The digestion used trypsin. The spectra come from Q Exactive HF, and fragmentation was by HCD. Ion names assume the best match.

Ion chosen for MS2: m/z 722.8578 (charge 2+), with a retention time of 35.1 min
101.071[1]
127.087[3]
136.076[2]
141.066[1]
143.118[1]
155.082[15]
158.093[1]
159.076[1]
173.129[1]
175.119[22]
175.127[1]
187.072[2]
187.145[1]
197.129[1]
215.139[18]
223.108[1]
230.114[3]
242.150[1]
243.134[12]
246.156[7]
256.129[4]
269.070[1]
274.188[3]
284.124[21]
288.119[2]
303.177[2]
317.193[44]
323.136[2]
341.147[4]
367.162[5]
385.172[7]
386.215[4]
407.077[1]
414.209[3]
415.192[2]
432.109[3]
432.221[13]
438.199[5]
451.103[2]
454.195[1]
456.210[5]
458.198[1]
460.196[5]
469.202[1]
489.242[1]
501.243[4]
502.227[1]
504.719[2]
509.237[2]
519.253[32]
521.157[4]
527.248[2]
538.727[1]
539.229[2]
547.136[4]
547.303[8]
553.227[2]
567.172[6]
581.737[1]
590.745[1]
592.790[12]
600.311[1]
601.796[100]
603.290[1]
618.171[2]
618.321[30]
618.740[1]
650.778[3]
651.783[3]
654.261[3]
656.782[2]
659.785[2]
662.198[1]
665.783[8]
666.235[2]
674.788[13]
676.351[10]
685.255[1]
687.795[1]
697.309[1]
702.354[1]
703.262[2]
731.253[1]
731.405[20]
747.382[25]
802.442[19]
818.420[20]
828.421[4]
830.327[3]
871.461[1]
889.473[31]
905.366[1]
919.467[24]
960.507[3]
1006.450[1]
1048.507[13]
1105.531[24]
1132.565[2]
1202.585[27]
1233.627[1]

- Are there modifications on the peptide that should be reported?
  Yes, the peptide bears carbamidomethylation on C10.

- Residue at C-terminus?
  Arginine (R)

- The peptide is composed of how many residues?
  Peptide length = 13 residues.

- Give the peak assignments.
  y1 +R at 175.119, y2 +V at 274.188, y4 +C(cam)I at 547.303, y5 +E at 676.351, y6 +A at 747.382, y7 +A at 818.420, y8 +T at 919.467, y9 +E at 1048.507, y10 +G at 1105.531, y11 +P at 1202.585, y11 2+ at 601.796, b2 +LE at 243.134, y1-NH3 at 158.093, y11-H2O 2+ at 592.790, a2 at 215.139, PG-CO internal at 127.087, PG internal at 155.082, GE-CO internal at 159.076, GE internal at 187.072, EPG internal at 284.124, GET internal at 288.119, PGET internal at 385.172, PGETA internal at 456.210, PGETAA internal at 527.248

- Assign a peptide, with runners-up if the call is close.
  * LEPGETAAEC(cam)IVR (confidence 99%)

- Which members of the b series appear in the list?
  b2.